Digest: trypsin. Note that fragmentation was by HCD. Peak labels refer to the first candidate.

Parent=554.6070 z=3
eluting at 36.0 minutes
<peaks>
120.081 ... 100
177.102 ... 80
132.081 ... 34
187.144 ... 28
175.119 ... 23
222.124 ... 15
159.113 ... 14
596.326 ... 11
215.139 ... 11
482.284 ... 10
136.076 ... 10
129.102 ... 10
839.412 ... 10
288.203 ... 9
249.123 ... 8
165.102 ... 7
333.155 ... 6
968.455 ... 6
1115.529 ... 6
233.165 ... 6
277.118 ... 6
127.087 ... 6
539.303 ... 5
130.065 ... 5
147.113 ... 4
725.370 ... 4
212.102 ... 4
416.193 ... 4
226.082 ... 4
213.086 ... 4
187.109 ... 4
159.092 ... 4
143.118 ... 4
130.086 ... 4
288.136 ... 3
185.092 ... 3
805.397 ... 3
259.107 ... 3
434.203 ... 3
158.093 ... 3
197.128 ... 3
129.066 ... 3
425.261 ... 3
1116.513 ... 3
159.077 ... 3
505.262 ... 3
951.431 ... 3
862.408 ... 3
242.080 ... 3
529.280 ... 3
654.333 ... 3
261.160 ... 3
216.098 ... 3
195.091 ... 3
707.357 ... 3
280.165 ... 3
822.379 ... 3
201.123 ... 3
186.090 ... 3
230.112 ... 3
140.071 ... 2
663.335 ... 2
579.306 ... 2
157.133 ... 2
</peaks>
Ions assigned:
| m/z | ion |
|---|---|
| 120.08 | F immonium |
| 158.09 | y(1)-NH3 |
| 175.12 | y(1) |
| 177.10 | a(1) |
| 187.14 | int. TL-CO |
| 197.13 | int. TL-H2O |
| 212.10 | int. QT-H2O |
| 215.14 | int. TL |
| 230.11 | int. QT |
| 233.17 | int. LF-CO |
| 249.12 | int. FE-CO |
| 259.11 | int. FE-H2O |
| 261.16 | int. LF |
| 277.12 | int. FE |
| 288.20 | y(2) |
| 333.16 | b(2) |
| 416.19 | b(3)-H2O |
| 425.26 | y(3) |
| 434.20 | b(3) |
| 482.28 | y(4) |
| 529.28 | b(4)-H2O |
| 579.31 | y(5)-NH3 |
| 596.33 | y(5) |
| 707.36 | y(6)-H2O |
| 725.37 | y(6) |
| 822.38 | y(7)-NH3 |
| 839.41 | y(7) |
| 951.43 | y(8)-NH3 |
| 968.46 | y(8) |
| 1115.53 | y(9) |
Top candidate: (+57.02)-FQTLFENENGHIR, probability 75%
Measured neutral mass: 1660.799 Da